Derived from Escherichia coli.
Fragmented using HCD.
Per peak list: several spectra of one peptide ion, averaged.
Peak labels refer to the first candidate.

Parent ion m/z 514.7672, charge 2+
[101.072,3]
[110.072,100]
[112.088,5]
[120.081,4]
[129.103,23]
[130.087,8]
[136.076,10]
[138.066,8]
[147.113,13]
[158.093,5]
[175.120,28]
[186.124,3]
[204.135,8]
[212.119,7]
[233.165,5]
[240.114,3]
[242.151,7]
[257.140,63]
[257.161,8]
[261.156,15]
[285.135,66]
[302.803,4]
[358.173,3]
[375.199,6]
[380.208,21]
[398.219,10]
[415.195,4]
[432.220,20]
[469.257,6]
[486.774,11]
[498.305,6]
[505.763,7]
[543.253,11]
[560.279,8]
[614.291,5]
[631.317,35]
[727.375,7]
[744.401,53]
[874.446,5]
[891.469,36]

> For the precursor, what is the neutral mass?
Using (m/z − 1.00728) × 2, the mass is 1027.520 Da.

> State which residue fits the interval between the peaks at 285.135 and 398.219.
Delta = 113.084; match: leucine or isoleucine (L/I) (residue mass 113.084).

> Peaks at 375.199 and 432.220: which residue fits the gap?
Spacing 57.021 -> glycine (G), residue mass 57.021.

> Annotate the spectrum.
147.113 → y1
204.135 → y2
261.156 → y3
375.199 → y4
432.220 → y5
560.279 → y6
631.317 → y7
744.401 → y8
891.469 → y9
285.135 → b2
398.219 → b3
469.257 → b4
129.103 → y1-H2O
130.087 → y1-NH3
186.124 → y2-H2O
358.173 → y4-NH3
415.195 → y5-NH3
543.253 → y6-NH3
614.291 → y7-NH3
727.375 → y8-NH3
874.446 → y9-NH3
380.208 → b3-H2O
257.140 → a2
505.763 → precursor-H2O(2+)
101.072 → Q immonium
110.072 → H immonium
120.081 → F immonium

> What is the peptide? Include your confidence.
HFIAQGNGGK (0.99)